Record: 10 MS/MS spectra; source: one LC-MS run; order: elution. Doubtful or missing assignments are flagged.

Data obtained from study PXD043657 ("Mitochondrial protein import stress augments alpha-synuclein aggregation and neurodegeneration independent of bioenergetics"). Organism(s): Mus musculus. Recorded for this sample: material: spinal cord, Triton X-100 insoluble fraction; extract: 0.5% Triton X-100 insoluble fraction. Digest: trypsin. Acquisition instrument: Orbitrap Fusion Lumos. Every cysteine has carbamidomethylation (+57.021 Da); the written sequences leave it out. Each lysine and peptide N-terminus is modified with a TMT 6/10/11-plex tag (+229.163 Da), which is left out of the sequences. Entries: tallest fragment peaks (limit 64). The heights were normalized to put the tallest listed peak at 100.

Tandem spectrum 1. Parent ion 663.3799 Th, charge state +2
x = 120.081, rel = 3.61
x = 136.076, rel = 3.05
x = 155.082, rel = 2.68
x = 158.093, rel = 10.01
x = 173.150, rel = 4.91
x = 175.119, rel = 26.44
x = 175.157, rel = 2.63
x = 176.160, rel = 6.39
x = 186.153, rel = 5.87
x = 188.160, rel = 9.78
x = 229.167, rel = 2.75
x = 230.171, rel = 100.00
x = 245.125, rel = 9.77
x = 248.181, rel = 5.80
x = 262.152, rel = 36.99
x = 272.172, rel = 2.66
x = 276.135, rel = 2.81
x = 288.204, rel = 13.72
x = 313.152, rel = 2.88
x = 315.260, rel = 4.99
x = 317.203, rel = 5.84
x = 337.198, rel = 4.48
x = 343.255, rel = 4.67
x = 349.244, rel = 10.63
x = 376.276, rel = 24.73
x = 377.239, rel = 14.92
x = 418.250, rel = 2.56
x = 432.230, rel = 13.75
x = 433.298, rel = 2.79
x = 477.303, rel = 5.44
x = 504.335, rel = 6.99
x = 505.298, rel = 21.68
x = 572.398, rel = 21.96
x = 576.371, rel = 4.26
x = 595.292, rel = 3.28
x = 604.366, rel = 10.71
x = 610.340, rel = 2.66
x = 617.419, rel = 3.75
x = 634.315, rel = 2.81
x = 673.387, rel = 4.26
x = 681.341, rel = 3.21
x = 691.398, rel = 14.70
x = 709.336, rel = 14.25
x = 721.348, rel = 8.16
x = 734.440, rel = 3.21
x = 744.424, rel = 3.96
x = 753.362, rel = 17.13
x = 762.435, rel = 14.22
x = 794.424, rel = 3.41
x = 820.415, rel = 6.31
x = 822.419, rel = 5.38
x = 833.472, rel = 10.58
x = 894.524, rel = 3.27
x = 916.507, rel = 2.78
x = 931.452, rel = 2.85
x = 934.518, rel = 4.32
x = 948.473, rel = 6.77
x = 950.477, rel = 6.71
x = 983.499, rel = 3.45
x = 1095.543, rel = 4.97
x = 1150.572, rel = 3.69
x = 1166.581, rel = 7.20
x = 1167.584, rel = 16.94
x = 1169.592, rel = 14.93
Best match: SDYNIQK (80%)
Labelled peaks:
136.076  imm. Y
230.171  whole tag
317.203  b1
376.276  y1
432.230  b2
504.335  y2
595.292  b3
617.419  y3
681.341  a4
709.336  b4
794.424  a5
822.419  b5
894.524  y5
950.477  b6

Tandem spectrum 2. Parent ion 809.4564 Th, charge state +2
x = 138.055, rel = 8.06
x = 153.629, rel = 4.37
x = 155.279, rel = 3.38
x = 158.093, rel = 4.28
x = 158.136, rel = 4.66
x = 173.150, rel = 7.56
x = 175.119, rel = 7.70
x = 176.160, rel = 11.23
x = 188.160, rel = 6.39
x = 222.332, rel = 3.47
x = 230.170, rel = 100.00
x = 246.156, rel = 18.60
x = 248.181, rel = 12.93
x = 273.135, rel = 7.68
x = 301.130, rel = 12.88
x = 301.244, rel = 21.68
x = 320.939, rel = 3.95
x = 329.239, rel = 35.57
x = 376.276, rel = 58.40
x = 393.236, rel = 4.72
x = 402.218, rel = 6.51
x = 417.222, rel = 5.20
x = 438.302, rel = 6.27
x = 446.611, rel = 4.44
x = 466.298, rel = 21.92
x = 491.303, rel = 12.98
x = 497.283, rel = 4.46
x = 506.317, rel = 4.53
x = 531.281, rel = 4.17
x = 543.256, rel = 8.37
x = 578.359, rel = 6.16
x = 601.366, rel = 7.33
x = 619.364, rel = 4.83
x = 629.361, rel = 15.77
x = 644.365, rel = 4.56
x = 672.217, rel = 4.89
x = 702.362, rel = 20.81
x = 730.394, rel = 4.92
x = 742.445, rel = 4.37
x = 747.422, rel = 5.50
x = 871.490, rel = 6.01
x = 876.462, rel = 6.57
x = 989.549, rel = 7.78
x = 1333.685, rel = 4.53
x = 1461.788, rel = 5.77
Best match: VHYLEQQN[Deamidated]K (99%)
Labelled peaks:
230.170  whole tag
273.135  int HY-CO
301.130  int HY
301.244  a1
329.239  b1
376.276  y1
438.302  a2
466.298  b2
491.303  y2
543.256  int HYLE
601.366  a3
619.364  y3
629.361  b3
730.394  y4-NH3
742.445  b4
747.422  y4
871.490  b5
876.462  y5
989.549  y6

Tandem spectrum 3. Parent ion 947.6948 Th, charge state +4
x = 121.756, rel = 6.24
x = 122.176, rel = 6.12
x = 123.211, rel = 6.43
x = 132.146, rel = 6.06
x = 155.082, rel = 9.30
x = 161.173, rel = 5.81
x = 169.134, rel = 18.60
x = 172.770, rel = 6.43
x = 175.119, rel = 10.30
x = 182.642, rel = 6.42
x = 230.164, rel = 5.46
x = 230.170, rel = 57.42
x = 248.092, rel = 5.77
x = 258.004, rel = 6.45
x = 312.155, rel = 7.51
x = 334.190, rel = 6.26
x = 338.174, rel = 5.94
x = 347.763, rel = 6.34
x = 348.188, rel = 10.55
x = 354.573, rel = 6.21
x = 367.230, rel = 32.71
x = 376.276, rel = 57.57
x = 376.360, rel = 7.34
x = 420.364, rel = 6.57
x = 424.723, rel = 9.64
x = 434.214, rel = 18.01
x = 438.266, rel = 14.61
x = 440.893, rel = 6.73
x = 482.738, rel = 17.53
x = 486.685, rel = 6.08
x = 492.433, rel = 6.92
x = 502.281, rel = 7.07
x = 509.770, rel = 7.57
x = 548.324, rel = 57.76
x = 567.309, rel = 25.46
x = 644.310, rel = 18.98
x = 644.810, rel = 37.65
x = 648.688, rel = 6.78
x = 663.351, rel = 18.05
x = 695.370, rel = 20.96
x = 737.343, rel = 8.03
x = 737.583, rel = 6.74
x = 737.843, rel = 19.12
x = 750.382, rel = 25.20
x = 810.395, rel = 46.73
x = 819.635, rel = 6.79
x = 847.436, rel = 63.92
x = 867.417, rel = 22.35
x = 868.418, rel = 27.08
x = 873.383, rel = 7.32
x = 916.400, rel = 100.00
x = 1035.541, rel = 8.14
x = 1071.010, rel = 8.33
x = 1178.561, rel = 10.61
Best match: HAEQN[Deamidated]GPVDGQGDNPGSQAAEHGADTAVPSDGDK (90%)
Labelled peaks:
155.082  int GP
230.170  whole tag
312.155  int PVD
348.188  b4++
367.230  b1
376.276  y1
434.214  b6++
438.266  b2
482.738  b7++
548.324  y3
567.309  b3
663.351  y4
695.370  b4
750.382  y5
810.395  b5
847.436  y6
867.417  b6
1178.561  b9

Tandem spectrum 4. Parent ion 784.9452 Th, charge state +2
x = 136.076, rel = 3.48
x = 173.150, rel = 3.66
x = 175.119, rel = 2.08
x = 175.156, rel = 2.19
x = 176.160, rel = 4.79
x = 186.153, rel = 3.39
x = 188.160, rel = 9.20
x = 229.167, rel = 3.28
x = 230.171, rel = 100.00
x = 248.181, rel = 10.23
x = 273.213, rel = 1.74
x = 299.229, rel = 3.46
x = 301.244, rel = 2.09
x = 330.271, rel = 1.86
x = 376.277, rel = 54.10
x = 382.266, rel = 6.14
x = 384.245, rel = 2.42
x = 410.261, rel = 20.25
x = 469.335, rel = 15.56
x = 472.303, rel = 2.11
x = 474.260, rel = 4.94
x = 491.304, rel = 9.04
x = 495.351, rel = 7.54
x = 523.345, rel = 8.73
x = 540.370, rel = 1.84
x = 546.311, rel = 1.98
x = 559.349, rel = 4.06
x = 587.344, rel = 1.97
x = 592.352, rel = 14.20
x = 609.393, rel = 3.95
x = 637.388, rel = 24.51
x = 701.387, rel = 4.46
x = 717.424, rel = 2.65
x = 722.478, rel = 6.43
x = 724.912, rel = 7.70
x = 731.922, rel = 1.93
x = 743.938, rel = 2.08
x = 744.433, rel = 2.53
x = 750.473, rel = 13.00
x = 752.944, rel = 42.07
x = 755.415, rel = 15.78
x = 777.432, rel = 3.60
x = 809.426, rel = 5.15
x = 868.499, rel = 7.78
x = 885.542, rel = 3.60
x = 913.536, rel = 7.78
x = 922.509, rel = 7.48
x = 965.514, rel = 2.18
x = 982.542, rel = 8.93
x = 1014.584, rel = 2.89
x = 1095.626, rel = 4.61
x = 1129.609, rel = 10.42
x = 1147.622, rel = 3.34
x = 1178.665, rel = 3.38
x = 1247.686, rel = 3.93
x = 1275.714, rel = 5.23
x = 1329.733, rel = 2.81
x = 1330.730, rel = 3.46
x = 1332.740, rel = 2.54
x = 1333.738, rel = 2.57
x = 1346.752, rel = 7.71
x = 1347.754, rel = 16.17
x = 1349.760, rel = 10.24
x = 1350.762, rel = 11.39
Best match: PM[Oxidation]INLYTDK (85%) / P[Oxidation]MINLYTDK (15%)
Labelled peaks, taking the likeliest candidate:
136.076  imm. Y
230.171  whole tag
299.229  a1
376.277  y1
410.261  b2-CH4SO
474.260  b2
491.304  y2
523.345  b3-CH4SO
559.349  a3
587.344  b3
592.352  y3
637.388  b4-CH4SO
701.387  b4
750.473  b5-CH4SO
752.944  precursor-CH4SO++
755.415  y4
868.499  y5
913.536  b6-CH4SO
965.514  y6-NH3
982.542  y6
1014.584  b7-CH4SO
1095.626  y7
1129.609  b8-CH4SO
1178.665  y8-CH4SO

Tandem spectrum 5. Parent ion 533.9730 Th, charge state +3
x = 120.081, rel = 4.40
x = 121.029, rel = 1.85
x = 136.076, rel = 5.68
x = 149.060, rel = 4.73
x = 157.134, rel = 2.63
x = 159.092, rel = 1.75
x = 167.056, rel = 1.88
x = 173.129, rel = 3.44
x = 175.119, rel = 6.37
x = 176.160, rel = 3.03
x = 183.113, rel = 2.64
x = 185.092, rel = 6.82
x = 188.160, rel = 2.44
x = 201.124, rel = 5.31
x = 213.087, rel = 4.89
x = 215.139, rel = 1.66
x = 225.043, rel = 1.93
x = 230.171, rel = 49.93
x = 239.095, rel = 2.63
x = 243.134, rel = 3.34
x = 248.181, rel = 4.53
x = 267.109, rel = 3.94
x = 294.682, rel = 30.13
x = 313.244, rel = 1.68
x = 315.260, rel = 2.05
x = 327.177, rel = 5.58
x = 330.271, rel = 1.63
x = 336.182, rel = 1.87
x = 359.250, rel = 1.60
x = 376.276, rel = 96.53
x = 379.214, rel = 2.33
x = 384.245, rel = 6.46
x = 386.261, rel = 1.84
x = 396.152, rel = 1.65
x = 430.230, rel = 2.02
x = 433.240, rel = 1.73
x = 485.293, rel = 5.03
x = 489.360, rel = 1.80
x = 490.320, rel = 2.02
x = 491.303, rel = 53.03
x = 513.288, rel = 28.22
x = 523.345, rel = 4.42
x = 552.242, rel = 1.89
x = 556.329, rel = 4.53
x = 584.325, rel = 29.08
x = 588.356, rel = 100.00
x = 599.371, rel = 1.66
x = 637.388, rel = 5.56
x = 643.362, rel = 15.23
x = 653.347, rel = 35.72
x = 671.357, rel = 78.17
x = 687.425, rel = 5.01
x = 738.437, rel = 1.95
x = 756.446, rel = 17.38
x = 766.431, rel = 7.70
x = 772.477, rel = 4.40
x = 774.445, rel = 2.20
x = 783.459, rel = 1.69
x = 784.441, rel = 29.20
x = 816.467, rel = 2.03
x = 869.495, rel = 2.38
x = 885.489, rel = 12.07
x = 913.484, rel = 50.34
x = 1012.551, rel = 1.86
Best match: PGEASIEVPDK (99%)
Labelled peaks:
173.129  int SI-CO
183.113  int SI-H2O
185.092  int PD-CO
201.124  int SI
213.087  int PD
215.139  int IE-CO
230.171  whole tag
243.134  int IE
294.682  y3++
359.250  y1-NH3
376.276  y1
384.245  b2
485.293  a3
491.303  y2
513.288  b3
556.329  a4
584.325  b4
588.356  y3
643.362  a5
653.347  b5-H2O
671.357  b5
687.425  y4
756.446  a6
766.431  b6-H2O
784.441  b6
816.467  y5
885.489  a7
913.484  b7
1012.551  b8

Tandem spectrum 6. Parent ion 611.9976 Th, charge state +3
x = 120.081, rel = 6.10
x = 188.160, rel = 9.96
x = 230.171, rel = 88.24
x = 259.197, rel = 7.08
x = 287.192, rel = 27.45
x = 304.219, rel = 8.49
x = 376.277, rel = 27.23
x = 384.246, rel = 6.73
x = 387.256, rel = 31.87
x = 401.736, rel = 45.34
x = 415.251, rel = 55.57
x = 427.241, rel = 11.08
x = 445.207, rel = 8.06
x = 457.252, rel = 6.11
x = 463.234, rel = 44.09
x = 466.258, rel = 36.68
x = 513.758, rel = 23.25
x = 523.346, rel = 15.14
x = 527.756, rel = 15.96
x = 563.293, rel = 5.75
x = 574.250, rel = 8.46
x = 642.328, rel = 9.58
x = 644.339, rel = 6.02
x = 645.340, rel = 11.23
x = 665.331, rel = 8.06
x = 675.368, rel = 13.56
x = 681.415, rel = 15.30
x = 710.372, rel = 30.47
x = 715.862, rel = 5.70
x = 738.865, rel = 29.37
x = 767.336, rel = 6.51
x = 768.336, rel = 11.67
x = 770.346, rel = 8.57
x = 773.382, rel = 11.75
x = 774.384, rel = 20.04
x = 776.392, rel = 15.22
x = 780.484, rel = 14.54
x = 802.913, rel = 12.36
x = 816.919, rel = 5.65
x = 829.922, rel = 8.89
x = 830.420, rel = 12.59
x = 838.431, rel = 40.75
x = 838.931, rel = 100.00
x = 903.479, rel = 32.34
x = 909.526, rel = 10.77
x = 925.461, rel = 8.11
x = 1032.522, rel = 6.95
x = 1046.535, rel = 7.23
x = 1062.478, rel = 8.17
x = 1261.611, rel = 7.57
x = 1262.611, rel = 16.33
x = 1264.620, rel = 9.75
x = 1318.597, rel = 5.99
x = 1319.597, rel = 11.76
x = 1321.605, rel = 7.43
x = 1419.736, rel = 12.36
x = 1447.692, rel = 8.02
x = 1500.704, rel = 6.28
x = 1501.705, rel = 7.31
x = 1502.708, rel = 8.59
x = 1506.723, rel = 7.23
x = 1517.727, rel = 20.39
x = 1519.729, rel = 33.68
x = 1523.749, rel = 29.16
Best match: GQPYIDEVGTFK with a sodium ion in place of a proton (+21.982 Da); the site is not settled (90%)
Labelled peaks:
120.081  imm. F
230.171  whole tag
259.197  a1
287.192  b1
376.277  y1
387.256  a2
415.251  b2
457.252  y6-H2O++
466.258  y6++
523.346  y2
675.368  b4
681.415  y4
710.372  y10++
780.484  y5
903.479  b6
1046.535  y7
1419.736  y10

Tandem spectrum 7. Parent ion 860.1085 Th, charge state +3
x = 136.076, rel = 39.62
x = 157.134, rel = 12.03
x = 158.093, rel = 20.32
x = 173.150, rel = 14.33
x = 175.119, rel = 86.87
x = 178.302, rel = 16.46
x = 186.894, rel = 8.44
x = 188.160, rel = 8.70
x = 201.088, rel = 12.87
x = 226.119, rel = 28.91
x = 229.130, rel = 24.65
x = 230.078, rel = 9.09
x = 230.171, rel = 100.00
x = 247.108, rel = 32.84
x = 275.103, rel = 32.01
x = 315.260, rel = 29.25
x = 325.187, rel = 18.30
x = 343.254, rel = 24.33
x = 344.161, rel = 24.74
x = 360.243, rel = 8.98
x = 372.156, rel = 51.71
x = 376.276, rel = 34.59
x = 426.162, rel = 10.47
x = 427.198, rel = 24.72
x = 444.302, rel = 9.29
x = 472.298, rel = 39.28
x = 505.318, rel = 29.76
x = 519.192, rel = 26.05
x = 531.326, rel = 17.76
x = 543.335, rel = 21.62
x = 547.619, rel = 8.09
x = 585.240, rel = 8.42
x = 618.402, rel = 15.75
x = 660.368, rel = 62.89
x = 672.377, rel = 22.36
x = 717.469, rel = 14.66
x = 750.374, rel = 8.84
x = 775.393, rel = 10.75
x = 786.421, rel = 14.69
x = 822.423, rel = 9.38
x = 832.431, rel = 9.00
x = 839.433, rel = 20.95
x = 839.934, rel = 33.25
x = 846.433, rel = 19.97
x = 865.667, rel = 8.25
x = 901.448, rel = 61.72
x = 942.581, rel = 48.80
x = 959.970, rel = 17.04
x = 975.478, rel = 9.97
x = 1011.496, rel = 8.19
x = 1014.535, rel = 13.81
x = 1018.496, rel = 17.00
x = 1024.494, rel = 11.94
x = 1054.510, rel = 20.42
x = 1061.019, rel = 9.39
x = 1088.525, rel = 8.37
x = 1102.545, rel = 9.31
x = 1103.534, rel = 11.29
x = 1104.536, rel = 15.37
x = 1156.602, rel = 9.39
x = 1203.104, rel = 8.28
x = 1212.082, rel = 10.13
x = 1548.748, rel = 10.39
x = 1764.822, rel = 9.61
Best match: LEAENN[Deamidated]LAAYRQEADEATLAR (99%)
Labelled peaks:
136.076  imm. Y
158.093  y1-NH3
175.119  y1
201.088  int EA
229.130  y2-NH3
230.078  int NN[Deamidated]
230.171  whole tag
315.260  a1
343.254  b1
444.302  a2
472.298  b2
531.326  y5
543.335  b3
660.368  y6
672.377  b4
775.393  y7
786.421  b5
839.433  y15++
839.934  y15++ iso1
846.433  y8
901.448  b6
959.970  b15++
975.478  y9
1014.535  b7
1018.496  y18++
1024.494  b16++
1103.534  y10
1104.536  y10 iso1
1156.602  b9

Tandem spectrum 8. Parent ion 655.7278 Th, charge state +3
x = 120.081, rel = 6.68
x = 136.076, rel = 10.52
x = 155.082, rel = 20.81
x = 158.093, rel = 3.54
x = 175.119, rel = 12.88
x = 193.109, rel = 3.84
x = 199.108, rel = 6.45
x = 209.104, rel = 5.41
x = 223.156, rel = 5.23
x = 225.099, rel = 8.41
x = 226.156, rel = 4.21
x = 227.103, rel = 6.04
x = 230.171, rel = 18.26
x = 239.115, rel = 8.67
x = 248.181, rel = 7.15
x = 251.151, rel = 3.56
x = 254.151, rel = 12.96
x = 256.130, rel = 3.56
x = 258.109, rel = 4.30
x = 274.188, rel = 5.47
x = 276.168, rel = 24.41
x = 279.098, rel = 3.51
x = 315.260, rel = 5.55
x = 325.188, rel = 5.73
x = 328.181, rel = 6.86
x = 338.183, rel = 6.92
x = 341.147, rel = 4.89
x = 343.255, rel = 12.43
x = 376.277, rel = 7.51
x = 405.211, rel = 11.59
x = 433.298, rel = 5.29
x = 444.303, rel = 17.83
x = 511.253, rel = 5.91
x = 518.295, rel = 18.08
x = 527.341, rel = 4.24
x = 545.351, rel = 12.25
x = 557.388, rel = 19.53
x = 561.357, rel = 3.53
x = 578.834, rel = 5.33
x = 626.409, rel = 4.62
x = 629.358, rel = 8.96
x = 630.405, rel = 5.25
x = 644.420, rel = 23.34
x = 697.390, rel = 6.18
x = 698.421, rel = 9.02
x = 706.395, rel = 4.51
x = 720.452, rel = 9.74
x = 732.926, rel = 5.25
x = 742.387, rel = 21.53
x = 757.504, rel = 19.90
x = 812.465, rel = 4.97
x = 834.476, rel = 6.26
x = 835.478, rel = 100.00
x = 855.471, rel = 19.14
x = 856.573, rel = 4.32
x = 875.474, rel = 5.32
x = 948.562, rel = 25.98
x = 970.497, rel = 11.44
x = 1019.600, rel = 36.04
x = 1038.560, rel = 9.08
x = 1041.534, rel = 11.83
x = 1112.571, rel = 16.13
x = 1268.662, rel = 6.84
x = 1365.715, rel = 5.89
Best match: TLTVLVAPENPVVEVR (98%)
Labelled peaks:
158.093  y1-NH3
175.119  y1
230.171  whole tag
274.188  y2
444.303  b2
527.341  b3-H2O
545.351  b3
626.409  b4-H2O
644.420  b4
698.421  y6
757.504  b5
812.465  y7
856.573  b6
1038.560  y9

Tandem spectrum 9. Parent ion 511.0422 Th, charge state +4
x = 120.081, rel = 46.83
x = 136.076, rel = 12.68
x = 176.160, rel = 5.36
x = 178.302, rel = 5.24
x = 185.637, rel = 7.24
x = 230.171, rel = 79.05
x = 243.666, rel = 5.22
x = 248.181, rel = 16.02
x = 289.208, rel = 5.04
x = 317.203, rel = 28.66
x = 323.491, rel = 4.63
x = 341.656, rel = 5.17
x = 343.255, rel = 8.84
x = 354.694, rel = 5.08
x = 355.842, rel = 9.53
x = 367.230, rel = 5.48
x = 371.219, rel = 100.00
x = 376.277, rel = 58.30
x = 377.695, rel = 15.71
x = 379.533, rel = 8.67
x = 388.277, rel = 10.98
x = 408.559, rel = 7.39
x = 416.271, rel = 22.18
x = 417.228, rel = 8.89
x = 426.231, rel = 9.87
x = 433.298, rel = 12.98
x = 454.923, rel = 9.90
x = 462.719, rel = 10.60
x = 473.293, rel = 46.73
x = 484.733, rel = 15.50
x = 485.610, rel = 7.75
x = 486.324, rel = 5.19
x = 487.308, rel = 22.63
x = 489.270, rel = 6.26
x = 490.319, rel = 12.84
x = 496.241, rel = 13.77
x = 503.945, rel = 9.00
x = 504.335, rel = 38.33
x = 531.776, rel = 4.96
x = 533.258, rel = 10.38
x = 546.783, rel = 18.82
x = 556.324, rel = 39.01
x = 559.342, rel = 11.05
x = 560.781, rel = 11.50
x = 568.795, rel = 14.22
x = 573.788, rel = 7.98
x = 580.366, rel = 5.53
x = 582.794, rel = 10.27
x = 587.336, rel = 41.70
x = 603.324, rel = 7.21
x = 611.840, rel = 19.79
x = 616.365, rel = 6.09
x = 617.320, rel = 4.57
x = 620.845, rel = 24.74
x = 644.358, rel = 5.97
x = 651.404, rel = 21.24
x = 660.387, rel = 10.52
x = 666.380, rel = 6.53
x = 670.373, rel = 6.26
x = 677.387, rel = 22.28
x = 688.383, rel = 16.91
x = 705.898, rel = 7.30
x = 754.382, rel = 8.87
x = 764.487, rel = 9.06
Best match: SVGNTIEPVILFQK with a calcium ion in place of two protons (+37.947 Da); the site is not settled (90%)
Labelled peaks:
120.081  imm. F
230.171  whole tag
289.208  a1
317.203  b1
376.277  y1
388.277  a2
416.271  b2
473.293  b3
486.324  y2-H2O
487.308  y2-NH3
504.335  y2
559.342  a4
587.336  b4
611.840  y8-H2O++
620.845  y8++
651.404  y3
660.387  a5
670.373  b5-H2O
677.387  y9++
688.383  b5
764.487  y4

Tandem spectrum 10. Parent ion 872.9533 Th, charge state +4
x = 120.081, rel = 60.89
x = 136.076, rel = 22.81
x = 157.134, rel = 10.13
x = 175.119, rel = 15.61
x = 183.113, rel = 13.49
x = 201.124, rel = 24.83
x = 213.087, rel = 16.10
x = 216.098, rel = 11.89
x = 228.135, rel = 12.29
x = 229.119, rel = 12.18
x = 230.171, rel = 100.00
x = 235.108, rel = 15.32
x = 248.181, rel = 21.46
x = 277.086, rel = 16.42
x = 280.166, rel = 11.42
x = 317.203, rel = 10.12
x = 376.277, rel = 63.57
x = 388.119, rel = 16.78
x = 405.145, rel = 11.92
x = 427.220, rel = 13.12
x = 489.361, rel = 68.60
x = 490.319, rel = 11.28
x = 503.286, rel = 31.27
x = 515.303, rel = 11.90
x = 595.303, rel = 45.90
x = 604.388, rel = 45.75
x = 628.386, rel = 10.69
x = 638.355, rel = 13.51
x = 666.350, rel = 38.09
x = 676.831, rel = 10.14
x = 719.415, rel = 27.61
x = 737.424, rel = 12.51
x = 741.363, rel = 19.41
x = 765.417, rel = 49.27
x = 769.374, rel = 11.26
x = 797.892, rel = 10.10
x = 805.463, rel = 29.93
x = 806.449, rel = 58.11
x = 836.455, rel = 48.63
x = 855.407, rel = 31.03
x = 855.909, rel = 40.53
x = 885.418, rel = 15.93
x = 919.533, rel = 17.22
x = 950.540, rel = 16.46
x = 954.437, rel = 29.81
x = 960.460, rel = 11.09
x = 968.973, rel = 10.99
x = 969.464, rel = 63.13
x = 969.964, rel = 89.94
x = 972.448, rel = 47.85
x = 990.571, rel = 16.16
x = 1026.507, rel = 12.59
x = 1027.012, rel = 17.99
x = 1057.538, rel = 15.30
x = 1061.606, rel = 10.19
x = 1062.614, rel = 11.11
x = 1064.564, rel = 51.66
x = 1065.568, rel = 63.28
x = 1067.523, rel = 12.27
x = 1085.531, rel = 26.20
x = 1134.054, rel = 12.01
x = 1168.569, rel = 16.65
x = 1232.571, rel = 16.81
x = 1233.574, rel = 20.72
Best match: SYSSSSGSLM[Oxidation]PSLENLDLSQVAAISN[Deamidated]DLK (95%)
Labelled peaks:
136.076  imm. Y
230.171  whole tag
317.203  b1
376.277  y1
427.220  int PSLE
489.361  y2
604.388  y3
719.415  y4
741.363  b5
806.449  y5
885.418  b7
919.533  y6
954.437  b8-H2O
972.448  b8
990.571  y7
1057.538  a9
1061.606  y8
1062.614  y8 iso1
1067.523  b9-H2O
1085.531  b9
1168.569  b10-CH4SO
1232.571  b10
1233.574  b10 iso1